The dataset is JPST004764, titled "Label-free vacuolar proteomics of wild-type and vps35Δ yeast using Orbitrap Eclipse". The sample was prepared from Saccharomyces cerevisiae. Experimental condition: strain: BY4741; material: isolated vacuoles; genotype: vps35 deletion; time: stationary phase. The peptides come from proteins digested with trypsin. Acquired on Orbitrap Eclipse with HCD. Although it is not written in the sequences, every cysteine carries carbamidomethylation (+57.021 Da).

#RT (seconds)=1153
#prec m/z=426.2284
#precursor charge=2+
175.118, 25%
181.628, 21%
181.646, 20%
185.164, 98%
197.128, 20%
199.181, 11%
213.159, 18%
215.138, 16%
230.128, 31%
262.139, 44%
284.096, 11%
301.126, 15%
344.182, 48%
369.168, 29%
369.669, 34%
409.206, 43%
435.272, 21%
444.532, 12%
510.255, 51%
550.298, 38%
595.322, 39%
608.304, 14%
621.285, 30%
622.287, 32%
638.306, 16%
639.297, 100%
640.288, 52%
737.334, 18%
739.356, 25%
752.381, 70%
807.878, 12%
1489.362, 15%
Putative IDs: {"VLETFDK": 0.99}
Formula: C39H62N8O13; Precursor error: -1.6 ppm; Protein match: Transcription initiation factor IIA subunit 2 (TOA2, P32774); Position in protein: 40-46; Measured neutral mass: 850.442 Da
Peak identities: a2 at 185.16, b2 at 213.16, y2 at 262.14, int LET at 344.18, y3 at 409.21, y4 at 510.26, y5-18 at 621.29, y5 at 639.30, y6 at 752.38